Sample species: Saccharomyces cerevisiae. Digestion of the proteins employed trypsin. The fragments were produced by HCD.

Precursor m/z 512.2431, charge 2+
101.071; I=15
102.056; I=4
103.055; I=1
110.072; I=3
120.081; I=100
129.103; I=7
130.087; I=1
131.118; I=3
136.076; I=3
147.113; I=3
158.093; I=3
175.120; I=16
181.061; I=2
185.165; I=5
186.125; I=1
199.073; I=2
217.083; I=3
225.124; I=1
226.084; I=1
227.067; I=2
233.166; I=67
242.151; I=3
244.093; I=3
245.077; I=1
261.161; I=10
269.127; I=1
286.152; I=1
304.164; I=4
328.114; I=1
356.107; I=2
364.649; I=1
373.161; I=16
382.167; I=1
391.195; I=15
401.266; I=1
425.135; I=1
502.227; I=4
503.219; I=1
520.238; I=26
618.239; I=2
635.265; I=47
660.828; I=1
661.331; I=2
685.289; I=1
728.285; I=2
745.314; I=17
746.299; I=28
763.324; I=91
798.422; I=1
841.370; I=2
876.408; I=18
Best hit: FLQDESER
Estimated probability: 99%
Next best: none
Modifications: none | Molecular formula: C43H66N12O17 | Cleavages seen: 7 of 7 | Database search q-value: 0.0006 | Protein match: Large ribosomal subunit protein uL29m (MRPL4, P36517) | Residues: 169-176 | Taxon: Saccharomyces cerevisiae | Precursor neutral mass: 1022.472 Da | Cleavage: one end was not made by the enzyme | Stretches of unproven order: none
Annotation: 120.081 is immonium F, 763.324 is y(6), 233.166 is a(2), 635.265 is y(5), 746.299 is y(6)-NH3, 520.238 is y(4), 876.408 is y(7), 745.314 is y(6)-H2O, 175.120 is y(1), 373.161 is y(6)-H2O²⁺, 101.071 is immonium Q, 391.195 is y(3), 261.161 is b(2), 502.227 is y(4)-H2O, 102.056 is immonium E, 304.164 is y(2), 242.151 is int(LQ), 244.093 is int(QD), 217.083 is int(ES), 158.093 is y(1)-NH3, 199.073 is int(ES-H2O), 227.067 is int(DE-H2O), 618.239 is y(5)-NH3, 382.167 is y(6)²⁺, 286.152 is y(2)-H2O, 245.077 is int(DE)